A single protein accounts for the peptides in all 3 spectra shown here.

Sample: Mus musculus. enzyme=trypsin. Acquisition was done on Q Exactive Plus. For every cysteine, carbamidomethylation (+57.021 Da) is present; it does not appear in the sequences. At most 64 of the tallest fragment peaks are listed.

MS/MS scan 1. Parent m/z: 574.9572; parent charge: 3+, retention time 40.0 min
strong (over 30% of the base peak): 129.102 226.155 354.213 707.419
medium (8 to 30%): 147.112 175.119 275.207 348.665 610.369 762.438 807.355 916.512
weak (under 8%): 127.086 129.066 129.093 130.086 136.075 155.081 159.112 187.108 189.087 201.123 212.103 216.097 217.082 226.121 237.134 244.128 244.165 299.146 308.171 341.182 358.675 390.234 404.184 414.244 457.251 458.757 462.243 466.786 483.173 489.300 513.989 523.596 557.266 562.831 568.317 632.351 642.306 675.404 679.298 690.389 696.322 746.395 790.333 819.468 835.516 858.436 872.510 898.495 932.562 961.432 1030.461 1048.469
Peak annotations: 147.112: y1 +K | 275.207: y2 +K | 390.234: y3 +D | 489.300: y4 +V | 675.404: y6 +VS | 762.438: y7 +S | 819.468: y8 +G | 916.512: y9 +P | 458.757: y9^2 | 523.596: y15^3 | 155.081: b2 +GP | 212.103: b3 +G | 462.243: b5 +LH | 679.298: b7 +GC | 807.355: b8 +Q | 404.184: b8^2 | 961.432: b10 +PG | 1048.469: b11 +S | 129.102: y1-H2O | 130.086: y1-NH3 | 187.108: y3-NH3^2 | 898.495: y9-H2O | 790.333: b8-NH3 | 1030.461: b11-H2O | 127.086: a2 | 244.128: GSV internal | 308.171: GLH internal | 341.182: PGSV internal | 483.173: HGCQ internal
Assignment: GPGLHGCQPGSVSVDKK (confidence 0.99)
Another precursor seems to contribute: SEPKPPVPAAR (2+), giving 175.119: y1 | 217.082: b2 | 414.244: y4 | 610.369: y6 | 707.419: y7 | 835.516: y8 | 932.562: y9

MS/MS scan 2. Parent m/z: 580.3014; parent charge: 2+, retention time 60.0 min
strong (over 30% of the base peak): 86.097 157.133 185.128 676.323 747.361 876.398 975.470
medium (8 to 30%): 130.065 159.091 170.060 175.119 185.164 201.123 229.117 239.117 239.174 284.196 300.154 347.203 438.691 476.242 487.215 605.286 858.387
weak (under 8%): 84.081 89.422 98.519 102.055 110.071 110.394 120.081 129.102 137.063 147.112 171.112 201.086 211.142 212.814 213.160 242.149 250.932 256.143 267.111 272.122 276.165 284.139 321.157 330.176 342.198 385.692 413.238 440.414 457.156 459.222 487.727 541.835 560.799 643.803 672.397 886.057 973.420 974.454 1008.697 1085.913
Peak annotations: 175.119: y1 +R | 276.165: y2 +T | 347.203: y3 +A | 476.242: y4 +E | 605.286: y5 +E | 676.323: y6 +A | 747.361: y7 +A | 876.398: y8 +E | 975.470: y9 +V | 185.128: b2 +AL | 284.196: b3 +V | 413.238: b4 +E | 330.176: y3-NH3 | 459.222: y4-NH3 | 858.387: y8-H2O | 157.133: a2 | 185.164: LV-CO internal | 201.086: EA internal | 201.123: VE-CO internal | 213.160: LV internal | 229.117: VE internal | 272.122: EAA internal | 300.154: VEA internal | 342.198: LVE internal | 86.097: imm(L/I) | 102.055: imm(E)
Assignment: ALVEAAEEATR (confidence 0.99)

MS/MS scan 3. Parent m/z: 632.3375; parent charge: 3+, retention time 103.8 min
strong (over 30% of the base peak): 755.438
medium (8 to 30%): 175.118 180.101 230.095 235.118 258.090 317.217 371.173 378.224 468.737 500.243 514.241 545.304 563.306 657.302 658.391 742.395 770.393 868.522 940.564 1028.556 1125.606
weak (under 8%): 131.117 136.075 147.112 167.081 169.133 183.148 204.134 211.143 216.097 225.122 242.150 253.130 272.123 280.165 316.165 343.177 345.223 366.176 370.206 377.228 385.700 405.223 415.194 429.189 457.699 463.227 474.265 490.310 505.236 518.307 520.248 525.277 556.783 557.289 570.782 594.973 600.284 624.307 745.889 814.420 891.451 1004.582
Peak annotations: 175.118: y1 +R | 345.223: y3 +AV | 474.265: y4 +E | 545.304: y5 +A | 658.391: y6 +L | 755.438: y7 +P | 378.224: y7^2 | 868.522: y8 +L | 1028.556: y9 +C | 1125.606: y10 +P | 563.306: y10^2 | 745.889: y13^2 +IDH | 814.420: y14^2 +H | 891.451: y16^2 +GP | 405.223: b4 | 518.307: b5 +I | 770.393: b7 +DH | 385.700: b7^2 | 514.241: b9^2 +PC | 570.782: b10^2 +L | 505.236: b9-H2O^2 | 377.228: a4 | 490.310: a5 | 742.395: a7 | 183.148: LP-CO internal | 211.143: LP internal | 230.095: PC-CO internal | 235.118: PH internal | 258.090: PC internal | 272.123: AEA internal | 366.176: HID internal | 371.173: PCL internal | 463.227: PHID internal | 600.284: PHIDH internal
Assignment: LGPHIDHPCLPLAEAVR (confidence 0.99)

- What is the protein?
  E3 ubiquitin-protein ligase TRIM56 (Trim56, Q80VI1).

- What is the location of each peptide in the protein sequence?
  LGPHIDHPCLPLAEAVR (194-210), ALVEAAEEATR (279-289), GPGLHGCQPGSVSVDKK (652-668).

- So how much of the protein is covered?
  The peptides include 45 of the 734 residues of the protein (6%).